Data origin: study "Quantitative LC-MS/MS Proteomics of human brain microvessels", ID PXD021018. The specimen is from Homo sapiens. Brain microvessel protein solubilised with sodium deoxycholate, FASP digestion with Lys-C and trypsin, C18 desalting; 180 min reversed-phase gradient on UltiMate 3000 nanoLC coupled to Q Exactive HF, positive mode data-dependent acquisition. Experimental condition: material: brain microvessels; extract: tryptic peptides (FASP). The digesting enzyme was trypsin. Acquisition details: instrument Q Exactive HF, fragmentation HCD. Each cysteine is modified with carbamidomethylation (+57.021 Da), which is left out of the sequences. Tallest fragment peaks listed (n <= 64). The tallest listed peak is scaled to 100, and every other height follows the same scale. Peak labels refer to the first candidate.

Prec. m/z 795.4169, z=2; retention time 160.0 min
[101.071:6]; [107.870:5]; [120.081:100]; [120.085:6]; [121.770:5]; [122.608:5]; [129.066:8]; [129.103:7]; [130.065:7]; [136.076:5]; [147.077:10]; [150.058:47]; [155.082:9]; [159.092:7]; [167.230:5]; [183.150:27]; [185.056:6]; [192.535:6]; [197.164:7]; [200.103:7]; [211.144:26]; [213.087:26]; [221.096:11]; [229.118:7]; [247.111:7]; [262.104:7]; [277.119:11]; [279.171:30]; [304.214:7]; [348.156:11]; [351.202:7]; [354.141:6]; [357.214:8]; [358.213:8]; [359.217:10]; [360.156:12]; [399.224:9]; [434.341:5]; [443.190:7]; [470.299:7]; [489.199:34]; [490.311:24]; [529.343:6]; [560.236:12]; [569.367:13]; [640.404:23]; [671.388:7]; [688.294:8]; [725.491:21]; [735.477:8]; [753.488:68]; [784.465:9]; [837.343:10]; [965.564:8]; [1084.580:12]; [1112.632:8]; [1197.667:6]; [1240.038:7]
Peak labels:
- 150.06: y1 +M
- 221.10: y2 +A
- 837.34: y8
- 357.21: b3 +KLD
- 470.30: b4 +L
- 569.37: b5 +V
- 640.40: b6 +A
- 753.49: b7 +I
- 965.56: b9 +PD
- 1112.63: b10 +F
- 735.48: b7-H2O
- 725.49: a7
- 200.10: internal AGA
- 348.16: internal FEA
- 360.16: internal PDF
- 399.22: internal DLVA
- 489.20: internal PDFE
- 560.24: internal PDFEA
- 120.08: Imm-F
Best candidate: KLDLVAIPDFEAGAM
Posterior probability: 0.99
Other candidates: none
PTMs: none; Precursor error: +1.4 ppm; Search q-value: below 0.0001; Protein: Leucyl-cystinyl aminopeptidase (LNPEP, Q9UIQ6); Organism: Homo sapiens; Observed mass: 1588.819 Da; Termini: one end was not made by the enzyme; Order not fixed by the main ion series: K1-D3, P8-D9, E11-G13